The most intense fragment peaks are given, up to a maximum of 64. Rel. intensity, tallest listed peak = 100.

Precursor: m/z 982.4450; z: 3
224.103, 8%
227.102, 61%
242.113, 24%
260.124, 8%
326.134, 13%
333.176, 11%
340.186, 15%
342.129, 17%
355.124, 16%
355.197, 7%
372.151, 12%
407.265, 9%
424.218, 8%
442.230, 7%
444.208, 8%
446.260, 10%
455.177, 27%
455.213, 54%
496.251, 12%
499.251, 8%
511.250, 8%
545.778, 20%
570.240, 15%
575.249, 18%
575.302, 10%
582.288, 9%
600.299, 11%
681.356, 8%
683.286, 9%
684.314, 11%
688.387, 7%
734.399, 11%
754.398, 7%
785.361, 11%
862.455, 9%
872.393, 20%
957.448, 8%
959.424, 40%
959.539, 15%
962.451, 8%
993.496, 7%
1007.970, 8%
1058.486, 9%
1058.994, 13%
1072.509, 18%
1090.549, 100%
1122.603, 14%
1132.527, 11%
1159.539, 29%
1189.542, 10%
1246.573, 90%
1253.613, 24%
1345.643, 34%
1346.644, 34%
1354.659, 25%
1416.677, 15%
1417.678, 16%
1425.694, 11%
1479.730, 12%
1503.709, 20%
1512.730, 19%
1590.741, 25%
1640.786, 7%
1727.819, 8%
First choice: [+42.0106]-ADPELDFTTGESGASATYPMQC[+57.0215]SALRK [99%]
Modified residues: acetylation on the N-terminus and carbamidomethylation on C22
Backbone bonds with an ion: 17 of 26
Measured neutral mass: 2944.313 Da
Residues whose order the peaks leave open: A1-P3, G10-E11, G13-A14, C22-K27
Fragment ions: 1090.549 -> y9; 455.213 -> internal DPEL; 455.177 -> b4; 1354.659 -> y11; 1253.613 -> y10; 242.113 -> internal TTG-18; 545.778 -> y9(2+); 1512.730 -> y13; 342.129 -> internal DPE; 340.186 -> internal PEL; 326.134 -> b3; 1058.994 -> y20(2+)+i; 1425.694 -> y12; 734.399 -> y6; 1189.542 -> y22(2+); 862.455 -> y7; 683.286 -> b6; 1058.486 -> y20(2+); 1007.970 -> y19(2+); 1727.819 -> y16; 260.124 -> internal TTG; 957.448 -> y18(2+); 1640.786 -> y15; 993.496 -> y8

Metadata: Species: Dicentrarchus labrax. Experimental condition: material: liver; time: 85 days of feeding. The protease used was trypsin. Spectrometer: Q Exactive.